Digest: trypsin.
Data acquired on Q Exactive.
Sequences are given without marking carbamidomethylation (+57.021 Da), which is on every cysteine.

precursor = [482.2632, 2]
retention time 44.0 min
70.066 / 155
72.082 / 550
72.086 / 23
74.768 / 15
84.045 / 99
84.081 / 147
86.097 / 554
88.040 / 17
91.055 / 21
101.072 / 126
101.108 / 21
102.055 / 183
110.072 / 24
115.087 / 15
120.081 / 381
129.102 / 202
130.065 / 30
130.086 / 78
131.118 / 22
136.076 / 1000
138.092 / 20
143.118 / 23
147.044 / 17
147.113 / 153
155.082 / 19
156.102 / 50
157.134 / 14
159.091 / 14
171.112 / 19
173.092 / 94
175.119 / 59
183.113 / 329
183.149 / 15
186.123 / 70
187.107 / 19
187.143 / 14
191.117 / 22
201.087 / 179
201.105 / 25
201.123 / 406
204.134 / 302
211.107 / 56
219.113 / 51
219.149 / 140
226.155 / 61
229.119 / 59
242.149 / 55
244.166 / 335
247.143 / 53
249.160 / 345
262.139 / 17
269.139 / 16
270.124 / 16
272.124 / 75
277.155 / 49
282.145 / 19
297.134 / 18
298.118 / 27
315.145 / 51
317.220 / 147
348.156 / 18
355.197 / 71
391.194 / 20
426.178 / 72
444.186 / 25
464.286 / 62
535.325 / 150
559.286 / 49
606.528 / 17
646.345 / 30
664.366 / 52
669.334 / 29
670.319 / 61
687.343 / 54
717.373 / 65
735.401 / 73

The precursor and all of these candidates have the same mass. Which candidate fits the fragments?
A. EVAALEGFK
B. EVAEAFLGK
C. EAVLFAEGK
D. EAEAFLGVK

Choice B, EVAEAFLGK. How many b and y ions does each candidate match? 4 for A, 8 for B, 4 for C and 2 for D.

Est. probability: 99%
Matched peaks:
* 72.082 = immonium V
* 84.045 = immonium E-18
* 84.081 = immonium K-17
* 86.097 = immonium L/I
* 101.108 = immonium K
* 102.055 = a1
* 120.081 = immonium F
* 129.102 = y1-18
* 130.086 = y1-17
* 143.118 = internal-VA-28
* 147.113 = y1
* 171.112 = internal-VA
* 173.092 = internal-AE-28
* 186.123 = y2-18
* 187.107 = y2-17
* 191.117 = internal-AF-28
* 201.087 = internal-AE
* 201.123 = a2
* 204.134 = y2
* 211.107 = b2-18
* 219.113 = internal-AF
* 229.119 = b2
* 272.124 = internal-AEA
* 282.145 = b3-18
* 317.220 = y3
* 348.156 = internal-EAF
* 464.286 = y4
* 535.325 = y5
* 664.366 = y6
* 735.401 = y7